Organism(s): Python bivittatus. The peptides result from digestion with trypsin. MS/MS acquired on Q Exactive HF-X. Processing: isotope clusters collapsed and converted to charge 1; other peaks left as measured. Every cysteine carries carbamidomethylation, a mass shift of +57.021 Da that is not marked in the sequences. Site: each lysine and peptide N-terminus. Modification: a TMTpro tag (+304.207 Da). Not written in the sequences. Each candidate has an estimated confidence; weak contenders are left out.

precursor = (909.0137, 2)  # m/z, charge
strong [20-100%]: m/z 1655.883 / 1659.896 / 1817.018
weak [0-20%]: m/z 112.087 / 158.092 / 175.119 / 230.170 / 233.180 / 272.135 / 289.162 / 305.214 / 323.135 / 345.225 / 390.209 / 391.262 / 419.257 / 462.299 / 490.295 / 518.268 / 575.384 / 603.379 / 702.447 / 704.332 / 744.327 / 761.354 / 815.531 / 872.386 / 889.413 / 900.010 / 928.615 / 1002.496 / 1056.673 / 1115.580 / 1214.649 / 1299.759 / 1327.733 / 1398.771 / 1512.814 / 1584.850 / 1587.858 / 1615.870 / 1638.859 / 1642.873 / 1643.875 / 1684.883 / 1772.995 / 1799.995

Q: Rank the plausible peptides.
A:
- NAIVILQGGEQTNR - 99%

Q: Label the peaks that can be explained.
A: precursor 1817.018, y11 1214.649, b3 603.379, b4 702.447, b2 490.295, y10 1115.580, b5 815.531, y9 1002.496, b1 419.257, y13 1398.771, y12 1327.733, y7 761.354, y1 175.119, y8 889.413, y4 518.268, b6 928.615, a3 575.384, b7 1056.673, a2 462.299, whole tag 305.214, y8-17 872.386, y2-17 272.135, precursor-18^2 900.010, b10 1299.759, y6 704.332, a1 391.262, y1-17 158.092, y3 390.209, y7-17 744.327, y2 289.162, imm(R-17) 112.087

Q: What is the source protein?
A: Xaa-Pro dipeptidase (PEPD, A0A9F2W7T5), residues 46 to 59.

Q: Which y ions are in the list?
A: y1, y2, y3, y4, y6, y7, y8, y9, y10, y11, y12 and y13.

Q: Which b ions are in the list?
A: b1, b2, b3, b4, b5, b6, b7 and b10.